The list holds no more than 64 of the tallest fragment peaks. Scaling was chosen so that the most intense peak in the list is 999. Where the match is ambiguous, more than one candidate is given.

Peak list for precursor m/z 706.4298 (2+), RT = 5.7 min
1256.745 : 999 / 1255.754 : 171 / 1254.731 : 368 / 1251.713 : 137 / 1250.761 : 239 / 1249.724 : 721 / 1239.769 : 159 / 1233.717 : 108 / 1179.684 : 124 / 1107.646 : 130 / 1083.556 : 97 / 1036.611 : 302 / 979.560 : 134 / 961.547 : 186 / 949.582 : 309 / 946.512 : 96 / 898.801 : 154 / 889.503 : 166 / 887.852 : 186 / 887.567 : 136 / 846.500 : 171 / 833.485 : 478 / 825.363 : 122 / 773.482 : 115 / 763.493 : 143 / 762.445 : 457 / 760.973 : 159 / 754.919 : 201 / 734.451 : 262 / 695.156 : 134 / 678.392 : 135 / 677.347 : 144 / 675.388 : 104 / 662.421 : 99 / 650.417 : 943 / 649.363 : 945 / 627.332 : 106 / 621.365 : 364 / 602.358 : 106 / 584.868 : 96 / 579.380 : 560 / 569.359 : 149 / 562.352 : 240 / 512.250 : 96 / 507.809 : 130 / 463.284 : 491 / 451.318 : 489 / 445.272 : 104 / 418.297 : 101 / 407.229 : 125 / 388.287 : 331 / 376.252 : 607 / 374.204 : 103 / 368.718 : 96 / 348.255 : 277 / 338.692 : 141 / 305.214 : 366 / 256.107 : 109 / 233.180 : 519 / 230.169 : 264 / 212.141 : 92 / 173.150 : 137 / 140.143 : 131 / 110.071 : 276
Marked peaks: 649.363: b_3, 650.417: y_3, 376.252: b_1, 579.380: y_2, 463.284: b_2, 451.318: y_1, 833.485: b_5, 762.445: b_4, 305.214: tag ion, 621.365: a_3, 949.582: y_5, 1036.611: y_6, 348.255: a_1, 734.451: a_4, 562.352: y_2-NH3, 961.547: b_6, 763.493: y_4, 445.272: b_2-H2O
Best hit: (tmtpro)-ASWIAQK(tmtpro), 99%
Mods: a TMTpro tag on the N-terminus and a TMTpro tag on K7 | Molecular formula: C53[13C]14H108N12[15N]4O16 | Precursor error: -2.1 ppm | Intensity explained: 47% | Backbone bonds with an ion: 6 of 6 | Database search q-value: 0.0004 | Source protein: Di-N-acetylchitobiase (CTBS, Q01459) | Position in protein: 120-126 | Taxon: Homo sapiens

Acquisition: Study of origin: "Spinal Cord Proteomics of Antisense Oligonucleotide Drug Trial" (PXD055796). Material from Homo sapiens was analysed. Sample conditions: run type: fraction series; material: spinal cord tissue; extract: high-pH reversed-phase peptide fraction; fraction: 23. Proteins were subjected to digestion with trypsin. Recorded with HCD fragmentation (instrument: Orbitrap Astral).